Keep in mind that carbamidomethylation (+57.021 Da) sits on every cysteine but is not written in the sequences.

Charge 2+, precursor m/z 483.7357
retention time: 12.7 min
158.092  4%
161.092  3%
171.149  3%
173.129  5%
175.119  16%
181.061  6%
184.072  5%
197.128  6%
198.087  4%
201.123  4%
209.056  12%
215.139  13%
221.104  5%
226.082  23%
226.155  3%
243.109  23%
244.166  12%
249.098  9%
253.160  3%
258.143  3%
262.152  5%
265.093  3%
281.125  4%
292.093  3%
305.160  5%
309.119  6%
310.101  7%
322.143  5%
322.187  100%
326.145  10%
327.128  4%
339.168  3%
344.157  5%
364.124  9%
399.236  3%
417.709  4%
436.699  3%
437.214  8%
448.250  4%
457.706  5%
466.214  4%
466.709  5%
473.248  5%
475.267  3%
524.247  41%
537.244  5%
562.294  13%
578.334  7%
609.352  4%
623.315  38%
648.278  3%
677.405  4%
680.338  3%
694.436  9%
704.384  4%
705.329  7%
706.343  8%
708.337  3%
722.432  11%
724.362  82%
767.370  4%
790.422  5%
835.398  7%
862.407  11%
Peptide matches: {"NQTVSDFR": 0.99}
Modifications: none; Mass error: +0.2 ppm; Intensity explained: 59%; Measured neutral mass: 965.457 Da; Order taken from the database: N1-Q2
What each peak is: 158.092 [y1-NH3], 173.129 [internal-TV-CO], 175.119 [y1], 201.123 [internal-TV], 226.082 [b2-NH3], 243.109 [b2], 305.160 [y2-NH3], 322.187 [y2], 326.145 [b3-H2O], 327.128 [b3-NH3], 344.157 [b3], 417.709 [y7-H2O^2+], 437.214 [y3], 524.247 [y4], 623.315 [y5], 724.362 [y6], 835.398 [y7-NH3]

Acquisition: organism=Nicotiana benthamiana. The sample: material: leaf; treatment: biotin labelling; extract: streptavidin enrichment of biotinylated proteins. The digesting enzyme was trypsin. Recorded with HCD fragmentation (instrument: Q Exactive).